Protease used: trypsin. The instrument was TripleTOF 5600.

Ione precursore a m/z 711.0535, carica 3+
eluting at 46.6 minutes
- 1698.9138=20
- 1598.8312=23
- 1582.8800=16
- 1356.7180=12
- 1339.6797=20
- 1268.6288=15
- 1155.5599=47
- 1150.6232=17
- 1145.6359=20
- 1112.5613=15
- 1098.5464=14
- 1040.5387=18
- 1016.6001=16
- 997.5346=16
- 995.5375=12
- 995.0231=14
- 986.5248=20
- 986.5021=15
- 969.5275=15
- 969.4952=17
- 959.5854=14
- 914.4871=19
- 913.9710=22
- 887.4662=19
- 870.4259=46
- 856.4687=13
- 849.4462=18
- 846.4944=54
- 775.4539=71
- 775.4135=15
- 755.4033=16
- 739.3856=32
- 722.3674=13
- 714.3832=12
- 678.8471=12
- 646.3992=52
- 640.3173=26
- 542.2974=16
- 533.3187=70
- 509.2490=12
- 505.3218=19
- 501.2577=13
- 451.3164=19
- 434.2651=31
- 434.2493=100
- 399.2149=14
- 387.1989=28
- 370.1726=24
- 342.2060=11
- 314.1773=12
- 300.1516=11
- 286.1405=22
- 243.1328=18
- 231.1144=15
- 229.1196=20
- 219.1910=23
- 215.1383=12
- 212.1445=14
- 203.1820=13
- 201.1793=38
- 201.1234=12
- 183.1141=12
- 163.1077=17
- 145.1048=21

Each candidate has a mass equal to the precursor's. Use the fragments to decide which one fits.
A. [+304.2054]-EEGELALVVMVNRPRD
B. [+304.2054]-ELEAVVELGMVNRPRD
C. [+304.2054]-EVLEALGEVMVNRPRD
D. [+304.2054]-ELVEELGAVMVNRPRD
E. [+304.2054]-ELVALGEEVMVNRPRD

[+304.2054]-EVLEALGEVMVNRPRD, option C.

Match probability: 0.99
Peak assignments: internal EV-CO = 201.1234; internal LE-CO = 215.1383; internal EV = 229.1196; internal VM = 231.1144; internal LE = 243.1328; internal GEV = 286.1405; y3-NH3 = 370.1726; y3 = 387.1989; b1 = 434.2493; internal MVNR = 501.2577; a2 = 505.3218; b2 = 533.3187; y5-NH3 = 640.3173; b3 = 646.3992; y12²⁺ = 678.8471; y6-NH3 = 739.3856; b4 = 775.4539; b5 = 846.4944; y15²⁺ = 849.4462; y7-NH3 = 870.4259; y7 = 887.4662; b6 = 959.5854; y8-NH3 = 969.4952; y8 = 986.5248; b7 = 1016.6001; y9-NH3 = 1098.5464; b8 = 1145.6359; y10-NH3 = 1155.5599; y11-NH3 = 1268.6288; y12-NH3 = 1339.6797; y12 = 1356.7180; y14 = 1598.8312